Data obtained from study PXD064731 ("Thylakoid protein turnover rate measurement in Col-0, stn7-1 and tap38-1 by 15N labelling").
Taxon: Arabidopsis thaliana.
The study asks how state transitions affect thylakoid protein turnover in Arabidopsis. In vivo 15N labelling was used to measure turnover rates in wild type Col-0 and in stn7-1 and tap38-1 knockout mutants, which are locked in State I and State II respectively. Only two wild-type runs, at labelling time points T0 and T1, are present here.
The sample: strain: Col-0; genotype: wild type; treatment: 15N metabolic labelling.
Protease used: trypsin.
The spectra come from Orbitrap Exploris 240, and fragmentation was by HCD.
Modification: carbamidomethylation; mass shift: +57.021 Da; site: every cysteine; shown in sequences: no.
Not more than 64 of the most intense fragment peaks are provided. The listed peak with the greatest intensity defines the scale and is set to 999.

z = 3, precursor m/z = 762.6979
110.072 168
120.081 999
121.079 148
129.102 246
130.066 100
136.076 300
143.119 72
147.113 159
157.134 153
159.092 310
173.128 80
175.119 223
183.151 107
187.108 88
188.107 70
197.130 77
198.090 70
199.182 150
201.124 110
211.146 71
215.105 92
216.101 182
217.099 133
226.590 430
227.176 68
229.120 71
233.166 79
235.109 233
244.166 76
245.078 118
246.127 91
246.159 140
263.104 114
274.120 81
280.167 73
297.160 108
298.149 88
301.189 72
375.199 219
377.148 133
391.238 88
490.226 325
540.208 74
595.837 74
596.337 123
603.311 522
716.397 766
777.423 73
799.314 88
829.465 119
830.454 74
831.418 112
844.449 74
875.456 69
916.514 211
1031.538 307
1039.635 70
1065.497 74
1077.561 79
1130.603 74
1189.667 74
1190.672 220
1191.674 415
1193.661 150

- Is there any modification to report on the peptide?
  No modification to report.

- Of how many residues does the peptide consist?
  Residues: 19.

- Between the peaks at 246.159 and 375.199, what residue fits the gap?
  A residue mass of 129.043, that of glutamate (E), matches the observed gap of 129.040.

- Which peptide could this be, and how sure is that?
  DFNYCVIDEVDSILIDEAR
Probability correct: 0.99
Could also be: none in contention

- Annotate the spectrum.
  imm F 120.081
imm Y 136.076
int(SI-CO) 173.128
y1 175.119
int(VD-CO) 187.108
int(IL-CO) 199.182
int(SI) 201.124
int(VD) 215.105
int(IL) 227.176
int(ID) 229.120
a2 235.109
int(DE) 245.078
y2 246.159
b2 263.104
y3 375.199
b3 377.148
y4 490.226
b4 540.208
y5 603.311
y6 716.397
b6 799.314
y7 829.465
y8 916.514
y9 1031.538
y10 1130.603